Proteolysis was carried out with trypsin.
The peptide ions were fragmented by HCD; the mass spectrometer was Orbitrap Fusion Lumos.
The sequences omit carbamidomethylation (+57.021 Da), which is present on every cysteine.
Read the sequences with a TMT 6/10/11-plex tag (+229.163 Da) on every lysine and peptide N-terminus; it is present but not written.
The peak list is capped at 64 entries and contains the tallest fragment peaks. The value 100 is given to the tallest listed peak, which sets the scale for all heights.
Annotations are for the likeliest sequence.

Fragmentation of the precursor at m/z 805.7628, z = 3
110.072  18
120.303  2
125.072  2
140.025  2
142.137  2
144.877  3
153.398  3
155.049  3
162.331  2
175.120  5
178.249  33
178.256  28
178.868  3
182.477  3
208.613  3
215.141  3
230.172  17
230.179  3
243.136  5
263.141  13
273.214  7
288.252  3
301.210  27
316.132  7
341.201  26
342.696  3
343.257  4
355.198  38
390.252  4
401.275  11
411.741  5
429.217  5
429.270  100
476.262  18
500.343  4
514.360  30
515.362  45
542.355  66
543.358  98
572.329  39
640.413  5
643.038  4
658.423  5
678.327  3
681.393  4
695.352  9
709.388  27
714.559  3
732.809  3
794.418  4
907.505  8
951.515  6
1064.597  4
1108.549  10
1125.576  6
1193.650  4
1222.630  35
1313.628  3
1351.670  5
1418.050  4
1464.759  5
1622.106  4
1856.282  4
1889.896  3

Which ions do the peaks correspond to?
110.072 → imm(H)
175.120 → y1
230.172 → whole tag
343.257 → b1
355.198 → b4++
411.741 → b5++
429.217 → internal PW(diox)L
476.262 → b6++
572.329 → b3
678.327 → y5-NH3
681.393 → a4
695.352 → y5
709.388 → b4
794.418 → y6
907.505 → y7
951.515 → b6
1064.597 → b7
1108.549 → y8-NH3
1125.576 → y8
1193.650 → b8
1222.630 → y9
1351.670 → y10
1464.759 → y11

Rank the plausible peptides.
INDHLELEPW(diox)LVQTYQR 90%